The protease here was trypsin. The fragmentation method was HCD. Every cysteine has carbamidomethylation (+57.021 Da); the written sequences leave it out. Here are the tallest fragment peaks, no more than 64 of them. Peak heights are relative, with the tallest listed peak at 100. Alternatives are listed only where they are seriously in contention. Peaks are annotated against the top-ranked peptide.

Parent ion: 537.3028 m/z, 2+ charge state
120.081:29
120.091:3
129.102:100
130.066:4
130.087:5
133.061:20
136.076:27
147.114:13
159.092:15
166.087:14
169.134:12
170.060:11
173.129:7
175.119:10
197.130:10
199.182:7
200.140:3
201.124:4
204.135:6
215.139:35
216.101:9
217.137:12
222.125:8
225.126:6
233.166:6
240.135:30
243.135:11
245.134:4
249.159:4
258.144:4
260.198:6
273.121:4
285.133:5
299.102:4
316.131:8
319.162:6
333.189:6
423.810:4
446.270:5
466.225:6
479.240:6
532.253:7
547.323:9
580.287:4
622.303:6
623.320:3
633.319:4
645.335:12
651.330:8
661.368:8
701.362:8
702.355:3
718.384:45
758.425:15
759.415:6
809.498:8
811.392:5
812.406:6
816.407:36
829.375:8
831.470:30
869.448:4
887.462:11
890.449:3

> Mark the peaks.
175.119 -> y1 +R, 333.189 -> y3 +SA, 446.270 -> y4 +L, 547.323 -> y5 +T, 661.368 -> y6 +N, 718.384 -> y7 +G, 831.470 -> y8 +L, 243.135 -> b2 +EL, 701.362 -> y7-NH3, 225.126 -> b2-H2O, 215.139 -> a2, 273.121 -> internal-GNT

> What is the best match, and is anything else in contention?
ELLGNTLSAR
Estimated confidence: confident, 99%
Runners-up: nothing close

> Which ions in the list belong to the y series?
y1, y3, y4, y5, y6, y7 and y8.

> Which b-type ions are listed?
b2.